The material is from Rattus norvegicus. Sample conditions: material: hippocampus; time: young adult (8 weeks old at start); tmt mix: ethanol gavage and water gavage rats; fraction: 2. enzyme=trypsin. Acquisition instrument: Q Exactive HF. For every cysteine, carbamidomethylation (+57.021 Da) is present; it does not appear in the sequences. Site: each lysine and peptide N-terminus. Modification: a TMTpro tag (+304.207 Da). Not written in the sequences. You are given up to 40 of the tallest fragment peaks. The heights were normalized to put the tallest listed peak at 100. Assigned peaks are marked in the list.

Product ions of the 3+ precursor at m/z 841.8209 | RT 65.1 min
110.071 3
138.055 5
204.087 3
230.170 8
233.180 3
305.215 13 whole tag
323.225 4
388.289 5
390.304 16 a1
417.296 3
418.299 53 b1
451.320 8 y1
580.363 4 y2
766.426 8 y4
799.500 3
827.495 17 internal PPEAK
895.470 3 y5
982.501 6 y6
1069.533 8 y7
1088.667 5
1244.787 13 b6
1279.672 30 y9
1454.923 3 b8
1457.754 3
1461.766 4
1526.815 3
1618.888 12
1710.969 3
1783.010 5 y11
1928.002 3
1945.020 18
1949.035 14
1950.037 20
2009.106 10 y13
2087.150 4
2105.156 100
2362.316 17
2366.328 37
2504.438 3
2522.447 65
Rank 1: LPPEAKPLSSEGEEK (0.99)
PTMs: only the fixed ones
Formula: C94[13C]21H190N20[15N]6O35
Calculated monoisotopic mass: 2522.4414 Da
Matched intensity: 36%
From protein: Protein piccolo (Pclo, Q9JKS6)
Position in protein: 1197-1211
Species: Rattus norvegicus
Order taken from the database: P3-E4, A5-K6, P7-L8, G12-E13